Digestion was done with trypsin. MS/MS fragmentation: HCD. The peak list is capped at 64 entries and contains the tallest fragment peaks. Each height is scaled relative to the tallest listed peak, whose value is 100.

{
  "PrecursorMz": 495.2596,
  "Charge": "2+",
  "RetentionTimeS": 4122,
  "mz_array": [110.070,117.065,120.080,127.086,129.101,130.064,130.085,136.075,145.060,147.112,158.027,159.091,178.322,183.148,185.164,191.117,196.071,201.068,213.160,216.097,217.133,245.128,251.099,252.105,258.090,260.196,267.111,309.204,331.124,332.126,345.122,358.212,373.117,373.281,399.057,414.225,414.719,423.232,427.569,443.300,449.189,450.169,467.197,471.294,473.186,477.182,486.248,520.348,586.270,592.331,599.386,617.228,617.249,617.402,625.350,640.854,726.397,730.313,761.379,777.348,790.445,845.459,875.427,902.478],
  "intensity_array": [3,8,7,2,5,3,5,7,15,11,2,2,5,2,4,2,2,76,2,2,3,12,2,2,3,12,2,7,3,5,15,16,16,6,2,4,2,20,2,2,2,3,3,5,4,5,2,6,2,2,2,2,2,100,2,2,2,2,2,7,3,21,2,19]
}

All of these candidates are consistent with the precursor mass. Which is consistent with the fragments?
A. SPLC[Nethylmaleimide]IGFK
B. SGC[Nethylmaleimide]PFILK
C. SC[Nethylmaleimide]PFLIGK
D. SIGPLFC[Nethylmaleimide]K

Answer: B
The counts of b and y ions that match are 2 for A, 12 for B, 2 for C and 2 for D.

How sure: 0.99
Interpreted peaks:
147.112  y1
260.196  y2
373.281  y3
520.348  y4
617.402  y5
309.204  y5^2
845.459  y6
423.232  y6^2
902.478  y7
145.060  b2
373.117  b3
730.313  b6
129.101  y1-H2O
130.085  y1-NH3
414.719  y6-NH3^2
117.065  a2
345.122  a3
486.248  p-H2O^2
217.133  PF-CO internal
245.128  PF internal
358.212  PFI internal
471.294  PFIL internal
473.186  C[Nethylmaleimide]PF internal
586.270  C[Nethylmaleimide]PFI internal
120.080  imm(F)